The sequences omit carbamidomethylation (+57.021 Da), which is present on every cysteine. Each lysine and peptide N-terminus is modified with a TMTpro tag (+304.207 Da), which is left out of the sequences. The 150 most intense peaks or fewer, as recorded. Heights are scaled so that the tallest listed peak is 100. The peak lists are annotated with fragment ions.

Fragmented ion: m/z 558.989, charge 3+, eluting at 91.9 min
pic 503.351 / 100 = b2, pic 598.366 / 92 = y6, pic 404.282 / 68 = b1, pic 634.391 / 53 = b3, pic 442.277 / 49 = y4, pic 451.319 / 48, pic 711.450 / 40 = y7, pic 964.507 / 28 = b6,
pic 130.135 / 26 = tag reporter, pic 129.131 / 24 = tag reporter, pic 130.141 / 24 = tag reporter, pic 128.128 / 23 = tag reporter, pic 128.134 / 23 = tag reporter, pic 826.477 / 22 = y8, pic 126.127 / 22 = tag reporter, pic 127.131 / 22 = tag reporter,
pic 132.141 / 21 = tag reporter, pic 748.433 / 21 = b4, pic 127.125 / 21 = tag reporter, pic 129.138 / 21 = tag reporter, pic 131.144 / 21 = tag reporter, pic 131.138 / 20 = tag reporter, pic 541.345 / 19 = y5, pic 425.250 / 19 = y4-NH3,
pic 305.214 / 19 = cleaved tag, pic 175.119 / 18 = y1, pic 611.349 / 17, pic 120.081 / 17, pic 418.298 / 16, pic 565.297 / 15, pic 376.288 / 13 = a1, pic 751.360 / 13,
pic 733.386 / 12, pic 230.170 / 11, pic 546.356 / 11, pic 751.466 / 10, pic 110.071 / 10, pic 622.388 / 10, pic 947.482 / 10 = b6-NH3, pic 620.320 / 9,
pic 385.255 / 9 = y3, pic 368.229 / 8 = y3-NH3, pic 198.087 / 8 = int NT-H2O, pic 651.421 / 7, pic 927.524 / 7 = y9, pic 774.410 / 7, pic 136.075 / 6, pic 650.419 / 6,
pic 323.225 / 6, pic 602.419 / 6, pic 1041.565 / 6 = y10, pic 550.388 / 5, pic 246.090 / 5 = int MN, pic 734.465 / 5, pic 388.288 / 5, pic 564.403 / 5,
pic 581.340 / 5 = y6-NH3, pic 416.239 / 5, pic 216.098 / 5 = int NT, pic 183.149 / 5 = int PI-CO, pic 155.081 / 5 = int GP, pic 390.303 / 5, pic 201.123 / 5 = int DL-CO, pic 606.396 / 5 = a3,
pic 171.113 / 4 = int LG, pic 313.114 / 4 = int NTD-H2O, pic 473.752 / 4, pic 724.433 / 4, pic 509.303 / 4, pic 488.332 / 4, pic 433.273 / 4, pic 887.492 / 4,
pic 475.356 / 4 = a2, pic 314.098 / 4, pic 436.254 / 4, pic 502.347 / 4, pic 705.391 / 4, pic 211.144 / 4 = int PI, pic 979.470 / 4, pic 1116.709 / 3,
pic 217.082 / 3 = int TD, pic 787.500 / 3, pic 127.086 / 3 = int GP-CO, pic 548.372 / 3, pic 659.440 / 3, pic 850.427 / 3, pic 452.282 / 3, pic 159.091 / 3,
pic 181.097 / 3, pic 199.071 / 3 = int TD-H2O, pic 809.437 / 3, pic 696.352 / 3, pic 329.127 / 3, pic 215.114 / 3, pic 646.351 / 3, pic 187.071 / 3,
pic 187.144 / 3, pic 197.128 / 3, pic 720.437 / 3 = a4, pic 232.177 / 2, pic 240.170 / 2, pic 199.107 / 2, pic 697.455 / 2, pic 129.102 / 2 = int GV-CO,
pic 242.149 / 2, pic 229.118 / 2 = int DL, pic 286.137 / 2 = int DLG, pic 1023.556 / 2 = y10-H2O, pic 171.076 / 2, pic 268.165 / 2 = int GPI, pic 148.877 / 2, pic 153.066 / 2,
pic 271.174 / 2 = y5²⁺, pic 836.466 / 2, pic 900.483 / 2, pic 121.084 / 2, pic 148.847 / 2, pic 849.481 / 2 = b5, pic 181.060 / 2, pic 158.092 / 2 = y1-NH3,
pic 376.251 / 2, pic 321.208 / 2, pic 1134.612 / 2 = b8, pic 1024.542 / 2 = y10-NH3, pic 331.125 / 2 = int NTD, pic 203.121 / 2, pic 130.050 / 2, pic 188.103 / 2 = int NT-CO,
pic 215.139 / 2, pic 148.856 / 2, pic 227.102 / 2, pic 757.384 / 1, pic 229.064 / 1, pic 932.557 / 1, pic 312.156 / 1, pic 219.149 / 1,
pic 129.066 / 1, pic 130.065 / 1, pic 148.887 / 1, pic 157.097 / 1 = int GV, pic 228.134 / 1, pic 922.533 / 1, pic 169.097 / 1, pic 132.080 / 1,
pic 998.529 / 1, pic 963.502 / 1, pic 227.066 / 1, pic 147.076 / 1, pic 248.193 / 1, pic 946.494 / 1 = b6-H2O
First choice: VVMNTDLGVGPIR, probability 99%
Modifications: only the fixed ones; Formula: C67[13C]7H128N18[15N]2O21S; Monoisotopic mass: 1673.9459 Da; Explained intensity: 69%; Protein match: Trafficking protein particle complex subunit 1 (Trappc1, Q5NCF2); Taxon: Mus musculus; Stretches of unproven order: P11-I12

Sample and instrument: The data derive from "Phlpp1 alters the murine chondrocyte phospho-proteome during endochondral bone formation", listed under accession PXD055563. The sample originates from Mus musculus. The sample: material: chondrocytes; extract: total protein (unenriched); fraction: 10. For digestion, trypsin was used. Instrument used: Orbitrap Fusion Lumos.